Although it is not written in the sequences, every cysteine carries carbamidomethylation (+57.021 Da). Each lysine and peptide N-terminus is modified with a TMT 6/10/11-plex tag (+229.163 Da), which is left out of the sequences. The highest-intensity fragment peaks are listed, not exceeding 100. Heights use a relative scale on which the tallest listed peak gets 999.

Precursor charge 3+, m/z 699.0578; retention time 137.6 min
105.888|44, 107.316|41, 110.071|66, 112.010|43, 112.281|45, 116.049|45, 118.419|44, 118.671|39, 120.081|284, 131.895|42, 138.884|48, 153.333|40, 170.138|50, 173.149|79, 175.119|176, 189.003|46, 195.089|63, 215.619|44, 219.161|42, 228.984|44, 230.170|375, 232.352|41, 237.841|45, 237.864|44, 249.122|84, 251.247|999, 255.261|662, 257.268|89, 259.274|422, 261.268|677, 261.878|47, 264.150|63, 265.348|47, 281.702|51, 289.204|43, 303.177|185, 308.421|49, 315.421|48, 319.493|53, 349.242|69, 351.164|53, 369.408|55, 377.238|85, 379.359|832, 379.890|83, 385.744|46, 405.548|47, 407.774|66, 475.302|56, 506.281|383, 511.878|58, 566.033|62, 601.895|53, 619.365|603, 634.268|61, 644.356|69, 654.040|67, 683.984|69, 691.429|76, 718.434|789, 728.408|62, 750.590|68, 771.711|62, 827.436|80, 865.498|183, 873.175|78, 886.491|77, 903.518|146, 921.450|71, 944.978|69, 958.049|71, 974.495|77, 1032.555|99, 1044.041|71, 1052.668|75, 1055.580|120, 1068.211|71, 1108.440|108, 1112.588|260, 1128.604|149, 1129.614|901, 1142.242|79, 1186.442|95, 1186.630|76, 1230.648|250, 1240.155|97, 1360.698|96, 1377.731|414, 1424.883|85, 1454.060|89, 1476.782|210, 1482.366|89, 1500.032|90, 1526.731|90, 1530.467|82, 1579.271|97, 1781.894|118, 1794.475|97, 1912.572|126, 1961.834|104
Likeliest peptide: FELVFTPEGGKEQR, 99%
Chemical formula: C90[13C]8H153N21[15N]2O27
Theoretical neutral mass: 2094.1515 Da
Error: +0.0 ppm
Explained intensity: 39%
Measured neutral mass: 2094.152 Da
Stretches of unproven order: G9-E12
Interpreted peaks:
m/z 175.119: y1
m/z 303.177: y2
m/z 903.518: y6
m/z 1032.555: y7
m/z 1129.614: y8
m/z 1230.648: y9
m/z 1377.731: y10
m/z 1476.782: y11
m/z 377.238: b1
m/z 506.281: b2
m/z 619.365: b3
m/z 718.434: b4
m/z 865.498: b5
m/z 886.491: y6-17
m/z 1112.588: y8-17
m/z 1360.698: y10-17
m/z 349.242: a1
m/z 120.081: Imm-F
m/z 230.170: whole tag

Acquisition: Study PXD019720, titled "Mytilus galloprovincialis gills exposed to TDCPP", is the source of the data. The sample material stems from Mytilus galloprovincialis. Recorded for this sample: run type: fraction series; material: gills; mixed conditions: control, solvent control (acetone) and TDCPP 10 µg/L at 7 and 28 days; extract: high pH reversed-phase peptide fraction; fraction: fraction 6. Enzyme used for proteolysis: trypsin. Instrument = LTQ Orbitrap Elite.